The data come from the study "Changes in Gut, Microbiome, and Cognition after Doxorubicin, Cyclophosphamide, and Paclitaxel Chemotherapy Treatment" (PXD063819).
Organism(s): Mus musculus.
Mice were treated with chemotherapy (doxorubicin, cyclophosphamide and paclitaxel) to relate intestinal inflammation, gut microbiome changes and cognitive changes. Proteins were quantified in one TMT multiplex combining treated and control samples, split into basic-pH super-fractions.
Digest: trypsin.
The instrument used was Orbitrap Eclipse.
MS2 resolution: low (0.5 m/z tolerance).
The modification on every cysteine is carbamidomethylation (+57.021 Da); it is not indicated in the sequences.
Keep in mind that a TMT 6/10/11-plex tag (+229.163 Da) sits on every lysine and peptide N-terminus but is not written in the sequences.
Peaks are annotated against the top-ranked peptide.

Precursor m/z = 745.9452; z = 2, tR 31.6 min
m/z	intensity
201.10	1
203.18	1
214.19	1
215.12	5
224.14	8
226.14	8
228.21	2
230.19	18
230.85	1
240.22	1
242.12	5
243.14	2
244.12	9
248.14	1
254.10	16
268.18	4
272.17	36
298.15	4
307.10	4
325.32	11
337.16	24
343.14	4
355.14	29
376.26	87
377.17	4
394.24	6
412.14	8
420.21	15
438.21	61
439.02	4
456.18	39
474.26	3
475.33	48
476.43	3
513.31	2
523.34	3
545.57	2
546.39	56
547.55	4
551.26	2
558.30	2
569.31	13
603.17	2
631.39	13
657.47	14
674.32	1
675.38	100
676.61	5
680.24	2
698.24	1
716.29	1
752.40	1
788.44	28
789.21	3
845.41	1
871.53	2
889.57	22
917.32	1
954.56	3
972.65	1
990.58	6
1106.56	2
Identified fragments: 376.26: y(1) +K; 675.38: b(4); 788.44: b(5) +L; 657.47: b(4)-H2O; 420.21: a(2); 377.17: y(1) isotope
First choice: MSVQLGNVGK (prob. 0.40); else anything else (prob. 0.60)